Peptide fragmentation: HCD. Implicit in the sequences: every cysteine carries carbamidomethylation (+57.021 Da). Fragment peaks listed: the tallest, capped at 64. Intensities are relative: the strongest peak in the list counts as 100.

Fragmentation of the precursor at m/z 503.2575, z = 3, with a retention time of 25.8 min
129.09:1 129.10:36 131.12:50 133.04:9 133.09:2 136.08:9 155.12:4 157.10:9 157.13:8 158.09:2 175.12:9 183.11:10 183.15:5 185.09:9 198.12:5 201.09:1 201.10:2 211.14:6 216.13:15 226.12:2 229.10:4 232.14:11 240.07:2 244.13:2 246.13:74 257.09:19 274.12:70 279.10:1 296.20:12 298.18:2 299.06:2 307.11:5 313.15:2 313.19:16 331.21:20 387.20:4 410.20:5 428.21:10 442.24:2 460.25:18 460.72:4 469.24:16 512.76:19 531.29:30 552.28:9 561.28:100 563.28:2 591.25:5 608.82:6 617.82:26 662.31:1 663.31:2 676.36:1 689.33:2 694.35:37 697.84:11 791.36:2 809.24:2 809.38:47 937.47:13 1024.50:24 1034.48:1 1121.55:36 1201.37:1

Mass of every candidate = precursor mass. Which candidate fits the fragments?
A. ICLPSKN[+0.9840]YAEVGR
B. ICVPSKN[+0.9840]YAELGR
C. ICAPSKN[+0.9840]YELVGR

Choice A (ICLPSKN[+0.9840]YAEVGR).

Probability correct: 99%
Explained peaks: 561.28: y10++, 246.13: a2, 274.12: b2, 809.38: y7, 694.35: y6, 129.10: internal-VG-CO, 1121.55: y10, 531.29: y5, 617.82: y11++, 1024.50: y9, 331.21: y3, 512.76: y9++, 460.25: y4, 469.24: y8++, 313.19: internal-PSK, 216.13: internal-SK, 937.47: y8, 697.84: y12++, 232.14: y2, 428.21: internal-PSKN[+0.9840], 157.10: internal-VG, 136.08: immonium Y, 552.28: y10-H2O++, 133.04: immonium C(cam), 185.09: internal-PS, 175.12: y1, 211.14: internal-LP, 608.82: y11-H2O++, 183.15: internal-LP-CO, 198.12: internal-SK-H2O, 387.20: b3, 460.72: y8-NH3++, 689.33: y12-NH3++, 158.09: y1-NH3, 298.18: internal-LPS, 442.24: y4-H2O, 244.13: internal-KN[+0.9840], 279.10: internal-N[+0.9840]Y, 201.09: internal-AE, 662.31: internal-PSKN[+0.9840]YA